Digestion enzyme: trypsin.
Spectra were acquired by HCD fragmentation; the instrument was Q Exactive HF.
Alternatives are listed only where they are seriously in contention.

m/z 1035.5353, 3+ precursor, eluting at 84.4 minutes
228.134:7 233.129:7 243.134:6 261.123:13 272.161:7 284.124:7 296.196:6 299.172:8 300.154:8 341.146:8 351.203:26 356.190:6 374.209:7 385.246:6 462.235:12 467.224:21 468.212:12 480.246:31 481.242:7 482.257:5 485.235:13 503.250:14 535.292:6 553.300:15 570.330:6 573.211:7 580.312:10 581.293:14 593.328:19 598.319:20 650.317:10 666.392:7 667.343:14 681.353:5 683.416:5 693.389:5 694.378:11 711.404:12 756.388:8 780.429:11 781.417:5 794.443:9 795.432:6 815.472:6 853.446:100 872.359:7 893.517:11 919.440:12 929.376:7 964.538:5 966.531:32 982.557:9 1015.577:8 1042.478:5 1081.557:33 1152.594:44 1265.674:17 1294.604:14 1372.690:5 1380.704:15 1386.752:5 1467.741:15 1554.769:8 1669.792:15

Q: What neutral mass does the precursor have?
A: Taking the proton mass 1.00728 off the m/z and then multiplying by 3 gives 3103.584 Da.

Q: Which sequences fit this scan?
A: {"EGLNALITVALDGPADSSDLADLPYIEFGK": "90%"}

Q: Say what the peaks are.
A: 351.20 -> y3 | 480.25 -> y4 | 593.33 -> y5 | 756.39 -> y6 | 853.45 -> y7 | 966.53 -> y8 | 1081.56 -> y9 | 1152.59 -> y10 | 1265.67 -> y11 | 1380.70 -> y12 | 1467.74 -> y13 | 1554.77 -> y14 | 1669.79 -> y15 | 919.44 -> y17(2+) | 300.15 -> b3 | 485.24 -> b5 | 598.32 -> b6 | 711.40 -> b7 | 982.56 -> b10 | 462.24 -> y4-H2O | 467.22 -> b5-H2O | 468.21 -> b5-NH3 | 580.31 -> b6-H2O | 581.29 -> b6-NH3 | 693.39 -> b7-H2O | 694.38 -> b7-NH3 | 794.44 -> b8-H2O | 795.43 -> b8-NH3 | 893.52 -> b9-H2O | 964.54 -> b10-H2O | 272.16 -> a3 | 228.13 -> internal LN | 233.13 -> internal PY-CO | 243.13 -> internal IE | 261.12 -> internal PY | 284.12 -> internal PAD | 299.17 -> internal LNA | 341.15 -> internal DGPA | 374.21 -> internal LPY | 385.25 -> internal ITVA | 503.25 -> internal PYIE | 573.21 -> internal PADSSD | 650.32 -> internal PYIEF

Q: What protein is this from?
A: Collagen alpha-6(VI) chain (COL6A6, A6NMZ7), residues 1323 to 1352.

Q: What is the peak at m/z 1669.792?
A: The peak at m/z 1669.792 belongs to y15, i.e. the last 15 residues (DSSDLADLPYIEFGK), charge 1+.